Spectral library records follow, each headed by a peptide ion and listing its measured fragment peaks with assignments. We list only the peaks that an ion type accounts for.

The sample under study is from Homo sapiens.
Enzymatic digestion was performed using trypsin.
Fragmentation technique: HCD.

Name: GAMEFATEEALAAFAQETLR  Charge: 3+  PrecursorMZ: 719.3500
101.072: 9 a2
102.055: 11 imm. E
104.053: 26 imm. M
120.081: 100 imm. F
129.066: 8 b2
157.134: 6 int. AL-CO
175.119: 27 y1
185.129: 8 int. AL
187.144: 9 int. TL-CO
191.118: 11 int. FA-CO
197.128: 5 int. TL-H2O
200.103: 5 int. AQ
215.139: 10 int. TL
219.113: 9 int. FA
231.097: 4 int. TE
260.108: 6 b3
261.090: 10 int. ME
288.203: 10 y2
389.149: 5 b4
389.253: 9 y3
431.180: 5 int. ATEE
518.294: 11 y4
629.330: 6 y5-NH3
646.355: 21 y5
717.390: 36 y6
864.459: 32 y7
935.494: 30 y8
1006.533: 26 y9
1119.613: 6 y10
Conf.: 0.99